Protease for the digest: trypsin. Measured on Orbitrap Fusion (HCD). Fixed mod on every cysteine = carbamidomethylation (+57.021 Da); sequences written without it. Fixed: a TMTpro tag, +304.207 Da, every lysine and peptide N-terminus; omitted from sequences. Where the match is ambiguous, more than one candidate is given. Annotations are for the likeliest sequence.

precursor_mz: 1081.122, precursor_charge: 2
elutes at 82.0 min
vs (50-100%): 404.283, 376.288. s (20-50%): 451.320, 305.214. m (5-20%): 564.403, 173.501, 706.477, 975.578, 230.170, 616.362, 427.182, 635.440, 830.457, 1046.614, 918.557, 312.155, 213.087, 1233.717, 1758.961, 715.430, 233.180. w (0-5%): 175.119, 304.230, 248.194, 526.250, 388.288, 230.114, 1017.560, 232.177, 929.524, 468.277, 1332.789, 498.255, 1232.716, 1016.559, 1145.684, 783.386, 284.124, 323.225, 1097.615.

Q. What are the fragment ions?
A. y1 = 451.32; y2 = 564.40; y3 = 635.44; y4 = 706.48; y6 = 918.56; y7 = 975.58; y8 = 1046.61; y9 = 1145.68; y10 = 1232.72; b1 = 404.28; b3 = 616.36; b4 = 715.43; b5 = 830.46; b6 = 929.52; b7 = 1016.56; b8-H2O = 1097.62; a1 = 376.29; int PD = 213.09; int PDA = 284.12; int PDV = 312.16; int PDVD = 427.18; int PDVDV = 526.25; cleaved tag = 305.21; b7 iso1 = 1017.56

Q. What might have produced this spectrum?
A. VPDVDVSVAGPDAALK 99%

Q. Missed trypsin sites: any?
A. None.

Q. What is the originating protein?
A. AHNAK nucleoprotein (Ahnak, A0ABK0LFP9), residues 4859 to 4874.